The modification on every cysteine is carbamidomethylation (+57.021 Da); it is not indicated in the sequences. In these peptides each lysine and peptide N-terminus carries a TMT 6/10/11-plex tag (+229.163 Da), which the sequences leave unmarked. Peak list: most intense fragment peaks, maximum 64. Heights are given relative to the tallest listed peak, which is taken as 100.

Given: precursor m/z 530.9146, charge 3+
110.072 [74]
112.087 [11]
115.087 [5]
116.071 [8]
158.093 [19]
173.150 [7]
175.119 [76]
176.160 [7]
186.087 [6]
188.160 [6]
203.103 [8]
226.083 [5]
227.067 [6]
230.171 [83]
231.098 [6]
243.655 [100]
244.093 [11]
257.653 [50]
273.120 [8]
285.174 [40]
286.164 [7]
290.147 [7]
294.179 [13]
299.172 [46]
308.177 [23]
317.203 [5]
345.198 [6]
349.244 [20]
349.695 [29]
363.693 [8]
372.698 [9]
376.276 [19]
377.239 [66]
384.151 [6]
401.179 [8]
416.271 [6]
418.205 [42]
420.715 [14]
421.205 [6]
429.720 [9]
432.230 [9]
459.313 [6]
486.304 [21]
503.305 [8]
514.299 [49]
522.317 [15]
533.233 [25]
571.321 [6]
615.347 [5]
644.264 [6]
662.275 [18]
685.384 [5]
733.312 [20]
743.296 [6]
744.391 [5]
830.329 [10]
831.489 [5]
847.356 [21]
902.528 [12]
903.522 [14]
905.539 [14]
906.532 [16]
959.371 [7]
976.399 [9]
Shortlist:
- FHTENAEDQDR 0.99
Modifications: only the fixed ones; Chemical formula: C63[13C]4H100N19[15N]O25; Share of listed intensity explained: 68%; Bond coverage: 10 of 10; Species: Saccharomyces cerevisiae; Neutral mass: 1589.722 Da; Residues whose order the peaks leave open: none
Annotation:
110.072 [74] <immonium H>
112.087 [11] <immonium R-17>
115.087 [5] <n/a>
116.071 [8] <n/a>
158.093 [19] <y1-17>
173.150 [7] <n/a>
175.119 [76] <y1>
176.160 [7] <n/a>
186.087 [6] <int NA>
188.160 [6] <n/a>
203.103 [8] <int TE-28>
226.083 [5] <int EN-18>
227.067 [6] <n/a>
230.171 [83] <cleaved tag>
231.098 [6] <int TE>
243.655 [100] <n/a>
244.093 [11] <int EN>
257.653 [50] <b2(2+)>
273.120 [8] <y2-17>
285.174 [40] <n/a>
286.164 [7] <n/a>
290.147 [7] <y2>
294.179 [13] <n/a>
299.172 [46] <b3-18(2+)>
308.177 [23] <b3(2+)>
317.203 [5] <n/a>
345.198 [6] <n/a>
349.244 [20] <a1>
349.695 [29] <n/a>
363.693 [8] <b4-18(2+)>
372.698 [9] <b4(2+)>
376.276 [19] <n/a>
377.239 [66] <b1>
384.151 [6] <n/a>
401.179 [8] <y3-17>
416.271 [6] <n/a>
418.205 [42] <y3>
420.715 [14] <b5-18(2+)>
421.205 [6] <b5-17(2+)>
429.720 [9] <b5(2+)>
432.230 [9] <n/a>
459.313 [6] <n/a>
486.304 [21] <a2>
503.305 [8] <n/a>
514.299 [49] <b2>
522.317 [15] <n/a>
533.233 [25] <y4>
571.321 [6] <n/a>
615.347 [5] <b3>
644.264 [6] <y5-18>
662.275 [18] <y5>
685.384 [5] <n/a>
733.312 [20] <y6>
743.296 [6] <n/a>
744.391 [5] <b4>
830.329 [10] <y7-17>
831.489 [5] <n/a>
847.356 [21] <y7>
902.528 [12] <n/a>
903.522 [14] <n/a>
905.539 [14] <n/a>
906.532 [16] <n/a>
959.371 [7] <y8-17>
976.399 [9] <y8>

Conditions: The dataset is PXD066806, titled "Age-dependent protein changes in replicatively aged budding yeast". The specimen is from Saccharomyces cerevisiae. Experimental condition: strain: BY4743 (diploid); material: isolated nuclei. The enzyme used for digestion was trypsin. The mass spectrometer was Q Exactive.